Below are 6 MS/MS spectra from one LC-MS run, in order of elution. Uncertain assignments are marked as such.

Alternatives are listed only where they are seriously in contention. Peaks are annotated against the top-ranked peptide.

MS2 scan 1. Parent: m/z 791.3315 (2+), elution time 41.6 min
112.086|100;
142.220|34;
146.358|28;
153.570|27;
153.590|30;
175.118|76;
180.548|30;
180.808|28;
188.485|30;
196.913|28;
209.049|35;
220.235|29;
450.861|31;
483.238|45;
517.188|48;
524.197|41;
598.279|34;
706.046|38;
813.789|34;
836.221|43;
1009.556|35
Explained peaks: -
Peptide: none found

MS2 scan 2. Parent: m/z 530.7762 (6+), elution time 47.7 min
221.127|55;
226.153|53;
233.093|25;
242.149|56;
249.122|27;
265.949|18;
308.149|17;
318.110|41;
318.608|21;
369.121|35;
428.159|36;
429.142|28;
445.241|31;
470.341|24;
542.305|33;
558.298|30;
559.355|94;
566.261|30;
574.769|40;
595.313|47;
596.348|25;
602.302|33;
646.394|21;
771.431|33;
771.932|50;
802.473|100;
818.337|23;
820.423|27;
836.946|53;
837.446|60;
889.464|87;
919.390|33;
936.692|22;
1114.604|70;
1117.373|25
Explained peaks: -
Peptide: none found

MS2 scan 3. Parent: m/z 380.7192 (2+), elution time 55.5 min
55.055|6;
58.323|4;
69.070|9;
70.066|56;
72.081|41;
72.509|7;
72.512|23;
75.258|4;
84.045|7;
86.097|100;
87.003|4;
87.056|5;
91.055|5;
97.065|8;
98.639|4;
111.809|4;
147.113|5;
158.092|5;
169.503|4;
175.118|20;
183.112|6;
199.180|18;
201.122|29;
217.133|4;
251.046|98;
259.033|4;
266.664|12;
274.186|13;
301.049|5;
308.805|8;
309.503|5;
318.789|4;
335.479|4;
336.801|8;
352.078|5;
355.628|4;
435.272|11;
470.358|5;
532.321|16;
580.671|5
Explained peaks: -
Peptide: no peptide assigned

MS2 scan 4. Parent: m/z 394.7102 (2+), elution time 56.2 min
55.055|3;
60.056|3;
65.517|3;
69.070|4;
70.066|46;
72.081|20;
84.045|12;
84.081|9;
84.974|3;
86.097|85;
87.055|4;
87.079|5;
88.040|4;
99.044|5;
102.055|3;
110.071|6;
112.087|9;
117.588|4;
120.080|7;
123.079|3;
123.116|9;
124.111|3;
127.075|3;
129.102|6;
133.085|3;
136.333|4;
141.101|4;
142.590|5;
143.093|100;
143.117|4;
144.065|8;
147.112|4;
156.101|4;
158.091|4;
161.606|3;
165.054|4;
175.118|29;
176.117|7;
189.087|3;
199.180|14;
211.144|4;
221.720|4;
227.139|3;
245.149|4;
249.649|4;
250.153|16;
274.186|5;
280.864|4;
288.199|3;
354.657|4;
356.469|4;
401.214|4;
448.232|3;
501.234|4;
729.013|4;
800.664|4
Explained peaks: -
Peptide: no reliable match

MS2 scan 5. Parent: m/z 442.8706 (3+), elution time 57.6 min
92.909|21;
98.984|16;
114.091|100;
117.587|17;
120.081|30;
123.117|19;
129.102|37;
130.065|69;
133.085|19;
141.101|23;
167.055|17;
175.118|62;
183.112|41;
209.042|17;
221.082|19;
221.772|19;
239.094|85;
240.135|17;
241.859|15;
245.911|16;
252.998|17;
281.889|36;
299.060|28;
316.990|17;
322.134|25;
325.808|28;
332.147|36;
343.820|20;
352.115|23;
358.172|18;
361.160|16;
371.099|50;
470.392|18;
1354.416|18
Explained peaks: -
Peptide: unknown

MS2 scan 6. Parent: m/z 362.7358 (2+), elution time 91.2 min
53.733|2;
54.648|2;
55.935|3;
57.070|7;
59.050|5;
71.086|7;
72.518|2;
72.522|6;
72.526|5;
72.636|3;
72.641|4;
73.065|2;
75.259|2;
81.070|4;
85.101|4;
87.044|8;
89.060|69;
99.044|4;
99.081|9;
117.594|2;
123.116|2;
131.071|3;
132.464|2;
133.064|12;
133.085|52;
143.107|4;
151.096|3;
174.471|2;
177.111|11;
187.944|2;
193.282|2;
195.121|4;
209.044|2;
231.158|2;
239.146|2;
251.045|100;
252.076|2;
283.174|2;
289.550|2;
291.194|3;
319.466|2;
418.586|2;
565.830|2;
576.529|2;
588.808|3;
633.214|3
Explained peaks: -
Peptide: no peptide assigned

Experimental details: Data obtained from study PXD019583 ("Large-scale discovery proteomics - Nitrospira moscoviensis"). The biological material was derived from Nitrospira moscoviensis. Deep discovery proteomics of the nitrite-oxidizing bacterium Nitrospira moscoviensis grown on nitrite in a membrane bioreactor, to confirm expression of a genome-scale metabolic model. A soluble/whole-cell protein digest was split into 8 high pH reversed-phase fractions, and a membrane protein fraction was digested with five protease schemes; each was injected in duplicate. Proteins were proteolysed with trypsin. The data come from Q Exactive.